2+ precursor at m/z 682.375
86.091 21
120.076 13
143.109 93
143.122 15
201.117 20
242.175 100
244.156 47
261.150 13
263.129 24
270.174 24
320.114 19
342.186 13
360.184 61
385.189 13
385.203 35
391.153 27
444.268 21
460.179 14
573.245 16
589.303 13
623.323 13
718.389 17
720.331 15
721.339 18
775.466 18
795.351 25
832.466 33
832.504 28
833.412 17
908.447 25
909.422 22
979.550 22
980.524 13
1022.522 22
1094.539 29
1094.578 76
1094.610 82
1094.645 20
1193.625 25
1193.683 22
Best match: [Carbamidomethyl]-IVDFGAFLSLPK
Conf.: leaning, 75%
Precursor neutral mass: 1362.735 Da
Matched peaks:
| m/z | ion |
|---|---|
| 244.156 | y2 |
| 444.268 | y4 |
| 775.466 | y7 |
| 832.504 | y8 |
| 979.550 | y9 |
| 1094.578 | y10 |
| 1193.683 | y11 |
| 270.174 | b2 |
| 385.203 | b3 |
| 589.303 | b5 |
| 143.122 | a1 |
| 242.175 | a2 |
| 391.153 | internal DFGA |

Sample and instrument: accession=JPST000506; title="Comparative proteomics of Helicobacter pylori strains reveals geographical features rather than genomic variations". Sample details: organism: Helicobacter pylori. Peptides were produced with trypsin as the protease.